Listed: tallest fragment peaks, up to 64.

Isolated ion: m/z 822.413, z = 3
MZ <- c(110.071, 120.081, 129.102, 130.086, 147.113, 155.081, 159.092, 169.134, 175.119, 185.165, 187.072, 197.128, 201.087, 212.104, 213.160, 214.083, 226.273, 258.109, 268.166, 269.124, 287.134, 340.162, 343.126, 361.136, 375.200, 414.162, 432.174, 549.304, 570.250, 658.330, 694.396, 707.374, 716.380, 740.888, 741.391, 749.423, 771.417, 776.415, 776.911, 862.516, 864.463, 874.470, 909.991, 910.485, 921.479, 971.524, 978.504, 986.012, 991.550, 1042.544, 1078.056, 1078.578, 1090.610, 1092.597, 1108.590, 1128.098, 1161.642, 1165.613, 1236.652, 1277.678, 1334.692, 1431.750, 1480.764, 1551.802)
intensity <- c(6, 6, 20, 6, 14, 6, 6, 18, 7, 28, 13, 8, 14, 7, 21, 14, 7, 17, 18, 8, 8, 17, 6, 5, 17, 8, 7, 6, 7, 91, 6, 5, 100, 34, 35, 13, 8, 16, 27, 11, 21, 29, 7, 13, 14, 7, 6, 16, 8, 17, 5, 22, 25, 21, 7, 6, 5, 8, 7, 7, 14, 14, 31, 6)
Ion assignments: 147.113 = y1; 375.200 = y4; 658.330 = y6; 771.417 = y7; 971.524 = y9; 1108.590 = y10; 1165.613 = y11; 1236.652 = y12; 1480.764 = y14; 740.888 = y14^2; 1551.802 = y15; 776.415 = y15^2; 874.470 = y17^2; 909.991 = y18^2; 361.136 = b4; 432.174 = b5; 129.102 = y1-H2O; 130.086 = y1-NH3; 214.083 = b3-H2O; 343.126 = b4-H2O; 414.162 = b5-H2O; 258.109 = int. GEA; 268.166 = int. APV; 269.124 = int. ASQ-H2O; 287.134 = int. ASQ; 110.071 = H immonium; 120.081 = F immonium; 159.092 = W immonium; 741.391 = y14^2+i; 776.911 = y15^2+i; 910.485 = y18^2+i
Best hit: SSGEASQAPVAPFAGHSLIPWGGNK - near certain
PTMs: none
Chemical formula: C110H165N31O34
Matched intensity: 50%
Cleavages seen: 14 of 24
From protein: ACB domain-containing protein (LOC101247861, A0A3Q7F802)
Observed mass: 2464.217 Da

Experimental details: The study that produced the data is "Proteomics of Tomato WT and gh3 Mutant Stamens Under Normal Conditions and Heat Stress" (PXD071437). The sample material stems from Solanum lycopersicum. Recorded for this sample: strain: Micro-Tom; material: stamens from 10 mm floral buds. Proteolysis was carried out with trypsin. Recorded on Q Exactive.